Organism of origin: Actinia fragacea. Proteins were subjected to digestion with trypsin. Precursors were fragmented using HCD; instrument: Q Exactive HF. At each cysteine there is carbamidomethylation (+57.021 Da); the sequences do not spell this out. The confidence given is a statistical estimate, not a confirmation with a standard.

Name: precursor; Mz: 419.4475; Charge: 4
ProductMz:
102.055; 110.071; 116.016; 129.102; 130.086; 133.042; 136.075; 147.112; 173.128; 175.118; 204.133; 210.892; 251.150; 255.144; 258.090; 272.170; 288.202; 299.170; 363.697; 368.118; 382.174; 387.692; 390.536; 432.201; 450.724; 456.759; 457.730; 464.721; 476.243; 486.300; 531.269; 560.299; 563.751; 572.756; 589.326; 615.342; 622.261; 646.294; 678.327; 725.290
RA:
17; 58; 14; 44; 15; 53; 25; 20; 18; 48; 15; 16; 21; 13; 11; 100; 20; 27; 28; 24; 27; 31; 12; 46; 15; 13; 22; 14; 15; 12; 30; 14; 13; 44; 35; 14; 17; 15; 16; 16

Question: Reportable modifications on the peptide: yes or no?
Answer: No, nothing to report.

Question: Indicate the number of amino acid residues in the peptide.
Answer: A total of 14 residues.

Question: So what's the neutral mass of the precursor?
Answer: (m/z − 1.00728) × 4 = 1673.761 Da.

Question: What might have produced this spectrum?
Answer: DDHVARPHTDVCPR
Chance of being right: 99%

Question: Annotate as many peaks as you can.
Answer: 110.071 [H immonium], 133.042 [C(cam) immonium], 175.118 [y1], 255.144 [y2-NH3], 258.090 [int(CP)], 272.170 [y2], 368.118 [b3], 382.174 [b10+++], 432.201 [y3], 464.721 [b8++], 531.269 [y4], 563.751 [b10-H2O++], 572.756 [b10++], 646.294 [y5]